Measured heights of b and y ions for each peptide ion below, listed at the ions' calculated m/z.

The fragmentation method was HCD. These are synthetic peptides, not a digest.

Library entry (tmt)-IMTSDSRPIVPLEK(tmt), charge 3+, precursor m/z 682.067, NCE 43
```
343.2543/699 b1;
376.2757/809 y1;
407.7654/10 y5++;
474.2948/350 b2;
505.3183/350 y2;
510.7709/110 b7++;
575.3424/180 b3;
590.8844/30 y8++;
615.8394/40 b9++;
618.4024/280 y3;
634.4004/440 y9++;
662.3745/130 b4;
665.3735/20 b10++;
715.4551/999 y4;
777.4014/579 b5;
785.9537/10 y12++;
814.5236/140 y5;
834.9633/10 b13++;
851.4740/60 y13++;
927.6076/10 y6;
1024.6604/130 y7
```

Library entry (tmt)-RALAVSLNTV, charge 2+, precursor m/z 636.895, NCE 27
```
118.0863/10 y1;
219.1339/190 y2;
333.1768/70 y3;
370.7527/70 b5++;
386.2713/20 b1;
414.2687/60 b6++;
457.3084/20 b2;
470.8107/140 b7++;
527.8322/689 b8++;
533.2930/30 y5;
570.3925/30 b3;
578.3560/999 b9++;
632.3614/50 y6;
740.4980/120 b5;
827.5300/50 b6;
940.6141/120 b7;
1054.6571/140 b8
```

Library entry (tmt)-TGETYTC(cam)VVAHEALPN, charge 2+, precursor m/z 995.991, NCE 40
```
133.0608/70 y1;
230.1135/619 y2;
331.2179/699 b1;
388.2393/70 b2;
517.2819/380 b3;
618.3297/619 b4;
724.8557/130 b11++;
781.3929/579 b5;
789.3770/230 b12++;
882.4406/519 b6;
1042.4713/999 b7;
1141.5397/719 b8;
1240.6082/519 b9;
1311.6453/440 b10
```

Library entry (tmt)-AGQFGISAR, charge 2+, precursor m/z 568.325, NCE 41
```
175.1190/729 y1;
246.1561/110 y2;
301.2073/210 b1;
333.1881/90 y3;
358.2288/150 b2;
446.2722/40 y4;
486.2874/659 b3;
503.2936/120 y5;
633.3558/300 b4;
650.3621/120 y6;
690.3773/999 b5;
778.4206/40 y7;
803.4613/210 b6;
835.4421/280 y8;
890.4933/160 b7
```

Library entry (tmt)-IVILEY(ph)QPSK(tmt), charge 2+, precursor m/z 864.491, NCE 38
```
343.2543/889 b1;
376.2757/559 y1;
442.3227/949 b2;
463.3078/70 y2;
555.4067/699 b3;
560.3605/999 y3;
668.4908/300 b4;
688.4191/110 y4;
797.5334/280 b5;
931.4488/130 y5;
1040.5631/90 b6;
1060.4913/80 y6;
1168.6217/140 b7;
1173.5754/180 y7;
1286.6595/110 y8;
1385.7279/100 y9
```